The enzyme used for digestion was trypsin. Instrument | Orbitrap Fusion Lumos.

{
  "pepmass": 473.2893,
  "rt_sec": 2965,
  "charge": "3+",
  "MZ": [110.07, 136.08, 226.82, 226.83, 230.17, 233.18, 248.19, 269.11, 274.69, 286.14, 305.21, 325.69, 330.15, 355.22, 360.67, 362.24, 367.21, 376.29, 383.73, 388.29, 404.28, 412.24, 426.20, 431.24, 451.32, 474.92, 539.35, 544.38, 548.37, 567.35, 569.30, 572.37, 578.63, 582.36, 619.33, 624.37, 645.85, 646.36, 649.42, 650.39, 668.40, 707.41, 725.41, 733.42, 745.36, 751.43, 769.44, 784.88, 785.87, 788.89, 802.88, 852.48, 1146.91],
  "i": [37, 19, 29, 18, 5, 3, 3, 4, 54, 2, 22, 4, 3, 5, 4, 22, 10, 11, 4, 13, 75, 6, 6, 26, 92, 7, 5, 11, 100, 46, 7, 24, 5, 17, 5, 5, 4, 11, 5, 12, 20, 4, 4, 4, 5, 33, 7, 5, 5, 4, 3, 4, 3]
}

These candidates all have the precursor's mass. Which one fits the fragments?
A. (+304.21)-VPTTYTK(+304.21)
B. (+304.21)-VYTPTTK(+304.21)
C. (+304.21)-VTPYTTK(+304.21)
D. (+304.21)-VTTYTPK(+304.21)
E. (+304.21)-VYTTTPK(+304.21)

Selected: E, (+304.21)-VYTTTPK(+304.21).

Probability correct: 99%
Fragment assignments:
136.08: imm. Y
274.69: y2²⁺
305.21: tag ion
376.29: a1
404.28: b1
451.32: y1
539.35: a2
548.37: y2
567.35: b2
649.42: y3
650.39: b3-H2O
668.40: b3
751.43: b4-H2O
769.44: b4
852.48: b5-H2O